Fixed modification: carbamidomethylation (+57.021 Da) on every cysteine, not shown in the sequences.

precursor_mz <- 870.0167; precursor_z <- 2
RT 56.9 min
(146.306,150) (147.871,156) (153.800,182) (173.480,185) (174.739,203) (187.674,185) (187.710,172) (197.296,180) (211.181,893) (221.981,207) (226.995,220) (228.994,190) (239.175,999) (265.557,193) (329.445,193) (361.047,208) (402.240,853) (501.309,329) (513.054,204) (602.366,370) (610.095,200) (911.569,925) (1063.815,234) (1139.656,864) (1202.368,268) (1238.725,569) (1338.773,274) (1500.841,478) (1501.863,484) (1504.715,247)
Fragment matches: 211.181 = a2; 239.175 = b2; 402.240 = b3; 501.309 = b4; 602.366 = y5; 911.569 = y8; 1139.656 = y10; 1238.725 = y11
Possible sequences:
1) (+26.02)-IVYVVNNPLVSLNLR, very low

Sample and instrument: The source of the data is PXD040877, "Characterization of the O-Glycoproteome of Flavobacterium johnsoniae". Species of origin: Flavobacterium johnsoniae UW101. Sample details: strain: UW101; extract: SDS-PAGE gel bands, trypsin digest. The enzyme used for digestion was trypsin. Measured on Orbitrap Fusion Lumos.